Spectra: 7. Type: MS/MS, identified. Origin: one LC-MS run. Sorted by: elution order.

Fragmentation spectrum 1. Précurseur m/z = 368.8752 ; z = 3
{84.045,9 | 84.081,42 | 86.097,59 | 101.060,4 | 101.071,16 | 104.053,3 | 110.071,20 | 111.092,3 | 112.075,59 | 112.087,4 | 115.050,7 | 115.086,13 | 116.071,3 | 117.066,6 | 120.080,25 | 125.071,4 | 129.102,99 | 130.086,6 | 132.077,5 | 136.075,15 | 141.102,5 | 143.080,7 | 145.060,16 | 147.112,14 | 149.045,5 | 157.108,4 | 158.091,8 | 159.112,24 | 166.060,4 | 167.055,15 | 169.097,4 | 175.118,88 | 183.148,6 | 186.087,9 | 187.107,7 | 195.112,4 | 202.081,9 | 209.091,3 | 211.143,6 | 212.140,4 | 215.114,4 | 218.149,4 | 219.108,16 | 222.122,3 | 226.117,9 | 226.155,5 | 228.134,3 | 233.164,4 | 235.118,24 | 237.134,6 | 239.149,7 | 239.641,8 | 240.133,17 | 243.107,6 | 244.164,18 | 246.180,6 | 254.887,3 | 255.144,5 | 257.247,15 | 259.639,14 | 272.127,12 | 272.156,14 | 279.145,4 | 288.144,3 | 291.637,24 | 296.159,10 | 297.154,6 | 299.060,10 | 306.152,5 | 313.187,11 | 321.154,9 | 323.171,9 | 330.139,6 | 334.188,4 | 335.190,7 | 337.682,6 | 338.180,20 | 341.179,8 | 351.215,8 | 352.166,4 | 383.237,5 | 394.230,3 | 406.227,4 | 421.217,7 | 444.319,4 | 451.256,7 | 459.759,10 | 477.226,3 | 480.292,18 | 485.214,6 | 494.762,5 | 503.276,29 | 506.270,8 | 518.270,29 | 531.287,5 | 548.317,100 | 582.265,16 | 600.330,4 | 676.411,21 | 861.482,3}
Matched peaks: imm Q-NH3 (84.05) | imm K-NH3 (84.08) | imm L/I (86.10) | imm Q (101.07) | imm R-NH3 (112.09) | imm Y (136.08) | y1-H2O (157.11) | y1-NH3 (158.09) | a2 (159.11) | b2-H2O (169.10) | y1 (175.12) | b2 (187.11) | internal SGG (202.08) | b3-H2O (226.12) | internal GGQ (243.11) | y2-NH3 (321.15) | internal SGGQ (330.14) | y2 (338.18) | y6-NH3^2 (394.23) | y8^2 (459.76) | y9-NH3^2 (494.76) | y9^2 (503.28) | y4-NH3 (531.29) | y4 (548.32) | y5 (676.41)
Match: VSGGQKPLYR
Confidence in the match: 0.99
Alternative assignments: none found
Stretches of unproven order: G3-Q5, P7-L8

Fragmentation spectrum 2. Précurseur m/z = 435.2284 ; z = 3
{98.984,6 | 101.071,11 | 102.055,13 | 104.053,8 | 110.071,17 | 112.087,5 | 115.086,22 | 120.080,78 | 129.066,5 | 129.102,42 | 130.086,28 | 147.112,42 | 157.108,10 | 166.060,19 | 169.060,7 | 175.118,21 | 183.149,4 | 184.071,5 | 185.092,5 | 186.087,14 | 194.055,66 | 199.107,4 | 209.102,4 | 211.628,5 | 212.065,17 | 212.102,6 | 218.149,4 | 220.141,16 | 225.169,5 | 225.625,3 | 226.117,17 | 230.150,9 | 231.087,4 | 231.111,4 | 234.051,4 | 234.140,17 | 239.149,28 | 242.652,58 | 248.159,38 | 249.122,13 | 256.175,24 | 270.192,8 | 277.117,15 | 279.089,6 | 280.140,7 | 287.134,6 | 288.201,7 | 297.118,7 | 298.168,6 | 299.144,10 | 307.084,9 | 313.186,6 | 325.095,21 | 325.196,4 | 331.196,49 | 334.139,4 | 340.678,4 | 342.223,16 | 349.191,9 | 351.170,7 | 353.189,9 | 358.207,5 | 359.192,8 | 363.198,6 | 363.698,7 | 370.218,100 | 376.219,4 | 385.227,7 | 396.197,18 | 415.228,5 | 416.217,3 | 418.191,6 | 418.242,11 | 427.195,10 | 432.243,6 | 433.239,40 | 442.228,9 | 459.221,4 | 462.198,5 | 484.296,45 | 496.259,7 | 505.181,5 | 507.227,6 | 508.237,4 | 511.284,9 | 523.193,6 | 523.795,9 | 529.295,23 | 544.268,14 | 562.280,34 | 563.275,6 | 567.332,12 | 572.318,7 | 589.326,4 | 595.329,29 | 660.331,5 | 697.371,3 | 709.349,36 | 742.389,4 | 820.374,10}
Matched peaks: imm Q (101.07) | imm E (102.06) | imm R-NH3 (112.09) | b2-NH3^2 (120.08) | y1-H2O (129.10) | y1-NH3 (130.09) | y1 (147.11) | internal GQ (186.09) | internal NP (212.10) | b4-NH3^2 (225.63) | internal PQ (226.12) | y2-H2O (230.15) | b4^2 (234.14) | b2-NH3 (239.15) | y2 (248.16) | internal FE-CO (249.12) | b2 (256.18) | internal FE (277.12) | internal GQT (287.13) | b5^2 (298.17) | internal FEG (334.14) | a3 (342.22) | b3-NH3 (353.19) | y3-H2O (358.21) | y3-NH3 (359.19) | b3 (370.22) | y3 (376.22) | y4-H2O (415.23) | y4 (433.24) | y8-NH3^2 (459.22) | internal QFEG (462.20) | internal RNPQ (496.26) | y5-H2O (544.27) | y5 (562.28) | a5 (567.33) | b5 (595.33) | y6 (709.35) | b6 (742.39) | y7-NH3 (820.37)
Match: VRNPQFEGQTK
Confidence in the match: 0.99
Alternative assignments: none found
Stretches of unproven order: V1-R2

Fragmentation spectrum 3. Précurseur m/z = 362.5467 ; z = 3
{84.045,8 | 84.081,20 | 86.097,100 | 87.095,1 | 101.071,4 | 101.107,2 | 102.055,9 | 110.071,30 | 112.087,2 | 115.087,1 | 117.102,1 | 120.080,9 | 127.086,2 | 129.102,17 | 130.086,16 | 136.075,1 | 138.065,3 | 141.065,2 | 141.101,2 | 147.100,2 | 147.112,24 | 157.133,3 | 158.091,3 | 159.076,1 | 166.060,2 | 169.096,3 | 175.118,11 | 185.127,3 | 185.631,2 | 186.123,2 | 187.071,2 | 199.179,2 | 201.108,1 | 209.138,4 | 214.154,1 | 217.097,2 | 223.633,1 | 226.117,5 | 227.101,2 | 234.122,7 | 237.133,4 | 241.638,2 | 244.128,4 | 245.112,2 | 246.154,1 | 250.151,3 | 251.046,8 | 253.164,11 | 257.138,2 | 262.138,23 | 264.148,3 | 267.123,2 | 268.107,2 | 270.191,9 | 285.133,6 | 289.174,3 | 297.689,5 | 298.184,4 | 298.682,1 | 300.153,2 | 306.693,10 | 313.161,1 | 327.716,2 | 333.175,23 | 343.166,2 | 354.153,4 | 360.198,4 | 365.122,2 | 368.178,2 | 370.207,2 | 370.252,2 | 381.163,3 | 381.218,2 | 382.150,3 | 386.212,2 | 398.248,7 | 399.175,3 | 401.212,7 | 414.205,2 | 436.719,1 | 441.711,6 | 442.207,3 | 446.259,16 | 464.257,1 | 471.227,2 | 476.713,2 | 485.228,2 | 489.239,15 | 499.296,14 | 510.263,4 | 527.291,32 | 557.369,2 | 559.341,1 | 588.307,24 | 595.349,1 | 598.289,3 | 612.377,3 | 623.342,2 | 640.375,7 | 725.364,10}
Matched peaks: imm E-H2O (84.05) | imm K-NH3 (84.08) | imm L/I (86.10) | imm Q (101.07) | imm K (101.11) | imm E (102.06) | imm R-NH3 (112.09) | b2-NH3^2 (127.09) | y1-H2O (129.10) | y1-NH3 (130.09) | y1 (147.11) | internal LA-CO (157.13) | internal AD-CO (159.08) | internal LA (185.13) | internal AD (187.07) | y4^2 (223.63) | y2-H2O (244.13) | y2-NH3 (245.11) | b2-NH3 (253.16) | y2 (262.14) | b4^2 (264.15) | b2 (270.19) | internal LAD (300.15) | y3 (333.18) | a3 (370.25) | b3-NH3 (381.22) | b3 (398.25) | internal RQE (414.21) | y4 (446.26) | a4 (499.30) | b4-NH3 (510.26) | b4 (527.29) | y5 (559.34) | a5 (612.38) | b5-NH3 (623.34) | b5 (640.38)
Match: LRQELLADK
Confidence in the match: 0.99
Alternative assignments: none found
Stretches of unproven order: L1-R2
Likely co-fragmented peptide: VNFHVENAR, charge 3, m/z 362.52; its peaks: y1 (175.12) | y2 (246.15) | y3 (360.20) | y4 (489.24) | y5 (588.31) | y6 (725.36)

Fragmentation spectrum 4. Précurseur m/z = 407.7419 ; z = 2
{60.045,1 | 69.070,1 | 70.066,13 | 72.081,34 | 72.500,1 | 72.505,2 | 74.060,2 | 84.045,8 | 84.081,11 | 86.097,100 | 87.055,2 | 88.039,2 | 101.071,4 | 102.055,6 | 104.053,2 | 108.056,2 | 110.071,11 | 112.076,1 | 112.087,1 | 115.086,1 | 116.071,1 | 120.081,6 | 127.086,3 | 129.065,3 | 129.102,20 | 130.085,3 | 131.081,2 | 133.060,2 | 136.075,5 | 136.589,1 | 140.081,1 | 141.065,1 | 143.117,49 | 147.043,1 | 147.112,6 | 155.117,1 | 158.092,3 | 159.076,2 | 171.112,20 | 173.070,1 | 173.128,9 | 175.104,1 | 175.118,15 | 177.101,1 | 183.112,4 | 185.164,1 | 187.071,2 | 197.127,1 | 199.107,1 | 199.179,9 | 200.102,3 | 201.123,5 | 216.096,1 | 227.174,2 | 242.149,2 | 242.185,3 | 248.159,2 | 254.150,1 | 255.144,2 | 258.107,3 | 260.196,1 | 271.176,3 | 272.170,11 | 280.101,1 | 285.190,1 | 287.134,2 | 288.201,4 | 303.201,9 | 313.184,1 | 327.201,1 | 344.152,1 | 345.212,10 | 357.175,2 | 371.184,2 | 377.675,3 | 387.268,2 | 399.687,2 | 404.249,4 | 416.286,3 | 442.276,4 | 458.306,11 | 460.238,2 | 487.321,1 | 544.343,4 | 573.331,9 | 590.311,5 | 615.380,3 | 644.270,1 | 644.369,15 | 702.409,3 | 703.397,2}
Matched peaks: imm V (72.08) | imm L/I (86.10) | imm D (88.04) | imm R-NH3 (112.09) | a2 (143.12) | y1-NH3 (158.09) | internal AD-CO (159.08) | b2 (171.11) | y1 (175.12) | internal AD (187.07) | b3 (242.15) | internal ADA (258.11) | y2-NH3 (271.18) | y2 (288.20) | b4 (357.18) | y3 (387.27) | y4 (458.31) | y5 (573.33) | y6 (644.37)
Match: AVADAVLR
Confidence in the match: 0.99
Alternative assignments: none found
Stretches of unproven order: A1-V2

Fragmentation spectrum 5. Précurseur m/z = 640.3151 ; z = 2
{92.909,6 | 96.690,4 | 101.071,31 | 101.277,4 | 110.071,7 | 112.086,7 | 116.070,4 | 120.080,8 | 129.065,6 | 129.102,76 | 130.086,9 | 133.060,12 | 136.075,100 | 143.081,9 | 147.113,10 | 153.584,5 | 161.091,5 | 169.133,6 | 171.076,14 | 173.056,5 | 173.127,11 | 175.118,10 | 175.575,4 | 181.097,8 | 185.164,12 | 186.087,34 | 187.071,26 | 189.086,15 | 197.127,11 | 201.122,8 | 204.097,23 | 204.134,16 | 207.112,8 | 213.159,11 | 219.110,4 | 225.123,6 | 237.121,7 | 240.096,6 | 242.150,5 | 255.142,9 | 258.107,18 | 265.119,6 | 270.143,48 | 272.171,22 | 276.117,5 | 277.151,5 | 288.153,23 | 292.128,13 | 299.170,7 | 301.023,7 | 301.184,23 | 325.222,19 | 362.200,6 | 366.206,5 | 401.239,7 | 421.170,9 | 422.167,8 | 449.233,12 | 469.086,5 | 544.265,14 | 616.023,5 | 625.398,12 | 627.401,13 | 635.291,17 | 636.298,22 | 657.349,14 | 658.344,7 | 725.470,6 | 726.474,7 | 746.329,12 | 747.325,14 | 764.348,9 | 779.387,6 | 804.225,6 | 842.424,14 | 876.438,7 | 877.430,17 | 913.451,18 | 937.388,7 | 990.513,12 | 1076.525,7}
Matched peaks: imm Q (101.07) | imm Y (136.08) | y2-H2O (186.09) | y2-NH3 (187.07) | y2 (204.10) | y4-NH3 (421.17) | b6 (544.27) | b7 (657.35) | b9 (842.42) | b10 (913.45) | b11 (1076.53)
Match: KGESAALGQAYQG
Confidence in the match: 0.90
Alternative assignments: none found
Stretches of unproven order: K1-A6, G8-Q9, Q12-G13
Likely co-fragmented peptide: STVLLQGESGTGK, charge 2, m/z 638.84; its peaks: y1 (147.11) | b2 (189.09) | y2 (204.13) | b3 (288.15) | y4 (362.20) | y5 (449.23) | y7 (635.29) | y9 (876.44)

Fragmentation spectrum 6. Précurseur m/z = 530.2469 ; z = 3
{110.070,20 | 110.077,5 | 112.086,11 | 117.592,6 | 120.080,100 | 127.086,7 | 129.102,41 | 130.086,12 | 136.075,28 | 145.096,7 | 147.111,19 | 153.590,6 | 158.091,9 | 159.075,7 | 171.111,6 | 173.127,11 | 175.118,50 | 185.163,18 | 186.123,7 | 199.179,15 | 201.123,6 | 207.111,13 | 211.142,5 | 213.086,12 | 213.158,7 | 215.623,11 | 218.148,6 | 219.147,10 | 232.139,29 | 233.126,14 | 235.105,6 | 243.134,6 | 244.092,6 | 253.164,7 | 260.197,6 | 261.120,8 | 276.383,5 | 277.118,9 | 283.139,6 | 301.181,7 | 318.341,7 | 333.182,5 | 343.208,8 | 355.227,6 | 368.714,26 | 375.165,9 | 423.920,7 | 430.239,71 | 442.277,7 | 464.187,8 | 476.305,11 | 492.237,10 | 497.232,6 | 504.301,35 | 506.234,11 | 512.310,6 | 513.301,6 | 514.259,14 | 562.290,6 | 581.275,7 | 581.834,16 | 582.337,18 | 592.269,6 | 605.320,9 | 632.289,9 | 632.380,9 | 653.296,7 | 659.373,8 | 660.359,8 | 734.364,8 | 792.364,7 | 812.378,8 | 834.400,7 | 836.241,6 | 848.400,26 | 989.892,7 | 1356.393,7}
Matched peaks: imm H (110.07) | imm R-NH3 (112.09) | imm F (120.08) | y1-NH3 (158.09) | y1 (175.12) | y4-NH3^2 (207.11) | y4^2 (215.62) | y3 (333.18) | y4 (430.24) | b5-H2O (464.19) | b6 (581.28) | y6 (632.29) | b9-H2O (792.36) | y8-H2O (848.40)
Match: AADHSVAASFSDPSAR
Confidence in the match: 0.90
Alternative assignments: none found
Stretches of unproven order: A1-V6, A7-F10, S11-D12, S14-A15

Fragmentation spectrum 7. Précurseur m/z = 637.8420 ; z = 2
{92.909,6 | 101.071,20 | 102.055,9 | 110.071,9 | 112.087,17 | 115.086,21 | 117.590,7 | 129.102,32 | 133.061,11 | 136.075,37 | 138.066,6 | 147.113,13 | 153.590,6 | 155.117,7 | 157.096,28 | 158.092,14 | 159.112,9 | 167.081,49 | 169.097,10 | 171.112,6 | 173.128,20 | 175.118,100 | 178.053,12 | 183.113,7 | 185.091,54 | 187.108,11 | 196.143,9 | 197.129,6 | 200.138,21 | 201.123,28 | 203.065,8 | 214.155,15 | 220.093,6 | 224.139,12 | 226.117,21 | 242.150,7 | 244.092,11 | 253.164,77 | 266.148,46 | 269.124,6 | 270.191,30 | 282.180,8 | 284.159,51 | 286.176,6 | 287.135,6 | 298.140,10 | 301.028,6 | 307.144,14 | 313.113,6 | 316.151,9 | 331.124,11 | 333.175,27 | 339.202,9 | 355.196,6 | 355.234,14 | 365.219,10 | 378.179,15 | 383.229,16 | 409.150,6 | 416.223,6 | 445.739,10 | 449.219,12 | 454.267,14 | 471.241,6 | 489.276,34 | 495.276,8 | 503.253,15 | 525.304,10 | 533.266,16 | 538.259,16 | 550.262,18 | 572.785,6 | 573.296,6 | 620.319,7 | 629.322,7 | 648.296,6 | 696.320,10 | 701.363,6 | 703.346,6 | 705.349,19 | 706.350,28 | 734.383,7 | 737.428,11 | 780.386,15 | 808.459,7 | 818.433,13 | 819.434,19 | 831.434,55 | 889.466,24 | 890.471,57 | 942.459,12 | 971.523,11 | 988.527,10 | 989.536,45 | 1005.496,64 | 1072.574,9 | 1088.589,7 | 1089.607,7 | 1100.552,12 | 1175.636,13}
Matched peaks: imm Q (101.07) | imm E (102.06) | imm R-NH3 (112.09) | imm Y (136.08) | y1-NH3 (158.09) | y1 (175.12) | b2-NH3 (253.16) | b2 (270.19) | y2-NH3 (287.14) | internal PQL (339.20) | y8^2 (503.25) | y4 (538.26) | y9-NH3^2 (572.79) | prec-NH3^2 (629.32) | b6 (737.43) | y6 (780.39) | b7 (808.46) | b8 (971.52) | y8 (1005.50)
Match: LRPQLEAYER
Confidence in the match: 0.99
Alternative assignments: none found
Stretches of unproven order: L1-R2, P3-Q4, L5-E6

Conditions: The origin of the sample is Nitrospira moscoviensis. The sample: run type: fraction series; strain: M-1; genome: NZ_CP011801.1; material: cells; medium: NOB mineral salts medium with nitrite; setting: membrane bioreactor, steady state; extract: soluble protein fraction, high pH reversed-phase fractionated; fraction: high pH fraction 3. Protease: trypsin. The mass spectrometer used for acquisition was Q Exactive.